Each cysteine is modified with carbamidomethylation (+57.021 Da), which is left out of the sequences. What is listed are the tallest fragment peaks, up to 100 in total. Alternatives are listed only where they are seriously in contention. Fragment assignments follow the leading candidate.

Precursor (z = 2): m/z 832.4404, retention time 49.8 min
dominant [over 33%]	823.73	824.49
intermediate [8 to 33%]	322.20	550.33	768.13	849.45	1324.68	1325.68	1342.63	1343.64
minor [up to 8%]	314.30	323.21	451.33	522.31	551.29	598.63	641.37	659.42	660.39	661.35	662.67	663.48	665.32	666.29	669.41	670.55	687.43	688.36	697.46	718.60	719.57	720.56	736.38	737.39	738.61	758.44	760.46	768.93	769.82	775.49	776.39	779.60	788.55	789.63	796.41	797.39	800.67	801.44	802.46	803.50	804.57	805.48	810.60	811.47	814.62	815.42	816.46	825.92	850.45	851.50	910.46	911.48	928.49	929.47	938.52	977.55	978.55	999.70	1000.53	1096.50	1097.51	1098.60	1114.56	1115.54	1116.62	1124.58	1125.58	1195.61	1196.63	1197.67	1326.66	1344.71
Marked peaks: 550.33: y4, 665.32: y5, 736.38: y6, 849.45: y7, 977.55: y8, 1124.58: y9, 1195.61: y10, 1324.68: y11, 719.57: y12++, 768.13: y13++, 687.43: b6, 815.42: b7, 928.49: b8, 1114.56: b10, 1342.63: b12, 522.31: b5-H2O, 910.46: b8-H2O, 1096.50: b10-H2O, 322.20: y2 or b3-H2O, 823.73: parent-H2O++, 551.29: y4 isotope, 666.29: y5 isotope, 688.36: b6 isotope, 737.39: y6 isotope, 816.46: b7 isotope, 850.45: y7 isotope, 929.47: b8 isotope, 978.55: y8 isotope, 1115.54: b10 isotope, 1125.58: y9 isotope, 1196.63: y10 isotope, 1343.64: b12 isotope
Top hit: EPLEAFKLADLDFR
Assignment confidence: 0.99
Modified residues: none; Theoretical neutral mass: 1662.8617 Da; Precursor mass error: +2.7 ppm; Bond coverage: 11 of 13; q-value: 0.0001; Measured neutral mass: 1662.866 Da

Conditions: Experimental condition: run type: standard; material: synthetic tryptic peptide pool. How were the spectra acquired? On Orbitrap Fusion ETD, using CID. Fragment masses are of low resolution, good to about 0.5 m/z. Material: synthetic peptides.